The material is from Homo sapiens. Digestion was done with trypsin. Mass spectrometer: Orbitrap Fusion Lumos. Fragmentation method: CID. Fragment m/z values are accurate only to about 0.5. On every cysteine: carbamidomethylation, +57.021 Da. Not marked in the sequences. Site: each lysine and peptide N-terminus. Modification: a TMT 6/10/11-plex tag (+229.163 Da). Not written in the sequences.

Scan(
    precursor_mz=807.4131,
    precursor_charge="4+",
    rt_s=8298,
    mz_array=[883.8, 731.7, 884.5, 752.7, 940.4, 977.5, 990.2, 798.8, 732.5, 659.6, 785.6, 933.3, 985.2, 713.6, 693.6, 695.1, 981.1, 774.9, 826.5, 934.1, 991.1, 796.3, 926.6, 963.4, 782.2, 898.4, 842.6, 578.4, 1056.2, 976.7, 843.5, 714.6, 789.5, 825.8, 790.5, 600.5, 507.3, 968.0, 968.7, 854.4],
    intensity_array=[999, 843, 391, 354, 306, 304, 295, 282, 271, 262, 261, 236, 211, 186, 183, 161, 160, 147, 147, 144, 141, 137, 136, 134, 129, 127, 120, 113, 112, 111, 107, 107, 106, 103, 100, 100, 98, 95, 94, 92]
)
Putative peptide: AVSIIECDMNVDFDAPLGYKEPER
Estimated probability: 0.90
Calculated monoisotopic mass: 3225.6092 Da | Precursor error: +4.4 ppm | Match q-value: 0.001 | Stretches of unproven order: A1-I4, C7-M9, P16-R24
Labelled peaks: 600.5 -> b_4, 659.6 -> y_9²⁺, 695.1 -> y_10²⁺, 713.6 -> b_5, 714.6 -> b_5+i, 731.7 -> b_11²⁺, 752.7 -> y_11²⁺, 825.8 -> y_12²⁺, 842.6 -> b_6, 883.8 -> y_13²⁺, 933.3 -> y_14²⁺, 990.2 -> y_15²⁺